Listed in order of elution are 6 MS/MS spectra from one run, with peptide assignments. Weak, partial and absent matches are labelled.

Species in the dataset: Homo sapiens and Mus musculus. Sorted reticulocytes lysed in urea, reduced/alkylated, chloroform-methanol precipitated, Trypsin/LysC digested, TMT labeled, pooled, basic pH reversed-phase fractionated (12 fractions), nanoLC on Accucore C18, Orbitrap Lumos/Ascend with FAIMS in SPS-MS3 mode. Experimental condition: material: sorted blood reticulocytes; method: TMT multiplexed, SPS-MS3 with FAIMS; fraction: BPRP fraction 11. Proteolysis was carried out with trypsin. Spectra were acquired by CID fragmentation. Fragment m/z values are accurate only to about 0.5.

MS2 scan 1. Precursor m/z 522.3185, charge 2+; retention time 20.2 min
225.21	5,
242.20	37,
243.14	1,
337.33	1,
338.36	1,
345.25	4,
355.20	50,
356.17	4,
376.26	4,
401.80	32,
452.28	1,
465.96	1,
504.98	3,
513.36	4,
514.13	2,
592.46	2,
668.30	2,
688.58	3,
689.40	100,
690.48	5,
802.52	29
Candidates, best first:
1. IQLPSEK[TMT6plex] (0.99)
Modifications: a TMT 6/10/11-plex tag on K7
Share of listed intensity explained: 95%
Bonds covered: 4 of 6
Order not fixed by the main ion series: I1-Q2, S5-E6
Peak identities:
376.26 → y1
689.40 → y4
345.25 → y4++
802.52 → y5
401.80 → y5++
242.20 → b2
355.20 → b3
452.28 → b4
668.30 → b6
225.21 → b2-NH3
513.36 → precursor-H2O++
356.17 → b3 isotope
690.48 → y4 isotope

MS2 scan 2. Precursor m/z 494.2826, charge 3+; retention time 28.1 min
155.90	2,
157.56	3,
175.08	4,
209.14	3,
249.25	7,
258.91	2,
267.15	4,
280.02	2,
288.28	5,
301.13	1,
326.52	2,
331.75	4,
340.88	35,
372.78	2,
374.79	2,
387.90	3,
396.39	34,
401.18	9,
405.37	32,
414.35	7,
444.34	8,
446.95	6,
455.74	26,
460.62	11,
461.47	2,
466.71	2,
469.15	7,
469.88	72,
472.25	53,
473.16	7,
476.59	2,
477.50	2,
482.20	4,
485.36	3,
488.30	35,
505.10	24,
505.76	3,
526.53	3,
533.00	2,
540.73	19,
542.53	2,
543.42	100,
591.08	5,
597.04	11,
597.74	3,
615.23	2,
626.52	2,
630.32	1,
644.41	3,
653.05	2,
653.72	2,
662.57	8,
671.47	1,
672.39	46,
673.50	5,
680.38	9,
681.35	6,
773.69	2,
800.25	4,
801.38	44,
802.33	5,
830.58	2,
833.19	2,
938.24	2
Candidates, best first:
1. [TMT6plex]-AIEEQ[Deamidated]HAALLR (0.98)
Modifications: a TMT 6/10/11-plex tag on the N-terminus and deamidation on Q5
Share of listed intensity explained: 75%
Bonds covered: 8 of 10
Order not fixed by the main ion series: H6-A7
Peak identities:
175.08 → y1
288.28 → y2
472.25 → y4
680.38 → y6
340.88 → y6++
405.37 → y7++
591.08 → y10++
414.35 → b2
672.39 → b4
801.38 → b5
505.10 → b7++
540.73 → b8++
597.04 → b9++
401.18 → y3 or b5++
460.62 → b6-H2O++ or y8-H2O++
469.88 → y8++ or b6++
543.42 → y5 or b3
488.30 → precursor-H2O+++
473.16 → y4 isotope
673.50 → b4 isotope
802.33 → b5 isotope

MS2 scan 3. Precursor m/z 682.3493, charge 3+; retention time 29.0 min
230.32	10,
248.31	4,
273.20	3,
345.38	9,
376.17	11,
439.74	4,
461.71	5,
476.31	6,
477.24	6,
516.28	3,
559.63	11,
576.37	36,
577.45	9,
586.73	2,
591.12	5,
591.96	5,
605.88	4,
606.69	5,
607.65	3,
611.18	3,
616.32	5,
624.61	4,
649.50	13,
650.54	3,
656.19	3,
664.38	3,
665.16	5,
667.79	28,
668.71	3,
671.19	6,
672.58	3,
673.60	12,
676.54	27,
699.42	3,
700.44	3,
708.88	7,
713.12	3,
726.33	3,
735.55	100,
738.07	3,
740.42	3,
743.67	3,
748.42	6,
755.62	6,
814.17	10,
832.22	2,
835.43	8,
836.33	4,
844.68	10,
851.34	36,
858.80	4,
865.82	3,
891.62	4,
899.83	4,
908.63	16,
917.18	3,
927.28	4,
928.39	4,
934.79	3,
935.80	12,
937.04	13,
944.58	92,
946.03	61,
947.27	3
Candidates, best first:
1. [TMT6plex]-DGNLANNPYSGDVTK[TMT6plex] and a sodium ion in place of a proton (+21.982 Da), position not fixed by the fragments (0.90)
Peak identities:
376.17 → y1
576.37 → y3
559.63 → y8++
616.32 → y9++
673.60 → y10++
708.88 → y11++
851.34 → y14++
345.38 → b1
516.28 → b3
928.39 → b7
735.55 → b12++
814.17 → b6 or y13-NH3++
676.54 → precursor-H2O+++
577.45 → y3 isotope

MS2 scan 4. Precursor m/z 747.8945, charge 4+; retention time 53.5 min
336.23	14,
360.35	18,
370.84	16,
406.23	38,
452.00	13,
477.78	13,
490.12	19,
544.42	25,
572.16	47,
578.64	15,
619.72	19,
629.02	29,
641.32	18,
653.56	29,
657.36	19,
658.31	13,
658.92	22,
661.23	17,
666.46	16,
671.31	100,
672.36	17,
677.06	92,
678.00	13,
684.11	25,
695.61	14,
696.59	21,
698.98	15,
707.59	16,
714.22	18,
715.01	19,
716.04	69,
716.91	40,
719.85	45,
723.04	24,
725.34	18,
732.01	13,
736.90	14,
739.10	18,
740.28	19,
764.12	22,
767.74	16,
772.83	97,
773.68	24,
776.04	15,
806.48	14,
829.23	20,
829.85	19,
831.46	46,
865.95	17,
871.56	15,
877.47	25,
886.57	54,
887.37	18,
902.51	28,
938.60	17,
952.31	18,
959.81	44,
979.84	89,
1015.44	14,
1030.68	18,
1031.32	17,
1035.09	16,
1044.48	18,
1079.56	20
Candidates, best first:
1. [TMT6plex]-VQDVC[Carbamidomethyl]AQGEDILN[Ammonia-loss]K[TMT6plex]EETQNK[TMT6plex] (0.60)
2. [TMT6plex]-VQDVC[Carbamidomethyl]AQGEDILNK[TMT6plex]EETQ[Ammonia-loss]NK[TMT6plex] (0.10)
3. [TMT6plex]-VQDVC[Carbamidomethyl]AQGEDILNK[TMT6plex]EETQN[Ammonia-loss]K[TMT6plex] (0.05)
These differ only in where the modification sits.
Peak identities (top candidate):
829.85 → y10++
979.84 → y13++
1044.48 → y14++
1079.56 → y15++
572.16 → b3
671.31 → b4
831.46 → b5
902.51 → b6
1030.68 → b7
666.46 → b10++
723.04 → b11++
544.42 → a3 or b8++
672.36 → b4 isotope

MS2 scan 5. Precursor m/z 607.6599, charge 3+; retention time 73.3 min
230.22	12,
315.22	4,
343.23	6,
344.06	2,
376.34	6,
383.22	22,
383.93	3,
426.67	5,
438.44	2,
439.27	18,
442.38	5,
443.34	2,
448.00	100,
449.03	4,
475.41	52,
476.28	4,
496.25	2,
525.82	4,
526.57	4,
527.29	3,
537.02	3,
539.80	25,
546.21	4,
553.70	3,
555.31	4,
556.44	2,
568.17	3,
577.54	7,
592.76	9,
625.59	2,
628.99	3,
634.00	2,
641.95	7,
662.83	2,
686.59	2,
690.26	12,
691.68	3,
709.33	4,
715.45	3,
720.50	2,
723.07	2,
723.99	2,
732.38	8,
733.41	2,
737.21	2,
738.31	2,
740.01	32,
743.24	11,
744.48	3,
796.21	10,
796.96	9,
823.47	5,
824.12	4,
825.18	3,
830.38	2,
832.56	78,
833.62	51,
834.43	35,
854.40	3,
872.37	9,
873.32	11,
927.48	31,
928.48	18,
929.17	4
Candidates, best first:
1. [TMT6plex]-LVIC[Carbamidomethyl]PDEGFYK[TMT6plex] with a sodium ion in place of a proton (+21.982 Da); the site is not settled (0.90)
Peak identities:
376.34 → y1
743.24 → y4
448.00 → y5++
553.70 → y7++
690.26 → y9++
740.01 → y10++
343.23 → b1
442.38 → b2
555.31 → b3
715.45 → b4
927.48 → b6
539.80 → b7++
315.22 → a1
928.48 → b6 isotope

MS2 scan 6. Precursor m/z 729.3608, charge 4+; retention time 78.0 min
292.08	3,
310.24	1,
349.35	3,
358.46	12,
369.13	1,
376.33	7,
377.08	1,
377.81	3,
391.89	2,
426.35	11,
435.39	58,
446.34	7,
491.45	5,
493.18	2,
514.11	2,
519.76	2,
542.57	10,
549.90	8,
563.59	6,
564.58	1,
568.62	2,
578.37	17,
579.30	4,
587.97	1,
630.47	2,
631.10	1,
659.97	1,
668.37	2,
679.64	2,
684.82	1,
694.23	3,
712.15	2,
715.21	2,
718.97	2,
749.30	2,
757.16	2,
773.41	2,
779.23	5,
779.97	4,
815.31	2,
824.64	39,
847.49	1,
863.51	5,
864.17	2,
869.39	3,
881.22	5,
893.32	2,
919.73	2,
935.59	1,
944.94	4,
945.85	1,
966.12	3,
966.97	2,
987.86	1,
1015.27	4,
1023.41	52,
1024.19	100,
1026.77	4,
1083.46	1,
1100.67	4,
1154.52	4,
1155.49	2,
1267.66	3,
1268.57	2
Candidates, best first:
1. [TMT6plex]-GYIWNYGAIPQTWEDPGHSDK[TMT6plex] with a sodium ion in place of a proton (+21.982 Da); the site is not settled (0.90)
Peak identities:
376.33 → y1
491.45 → y2
578.37 → y3
869.39 → y6
435.39 → y6++
824.64 → y12++
549.90 → y12+++
881.22 → y13++
944.94 → y15++
863.51 → b5
542.57 → b7++
1154.52 → b8
1267.66 → b9
966.12 → b14++
1023.41 → b15++
1100.67 → b17++
426.35 → y6-H2O++
358.46 → y4++ or y1-H2O
579.30 → y3 isotope
1155.49 → b8 isotope
1268.57 → b9 isotope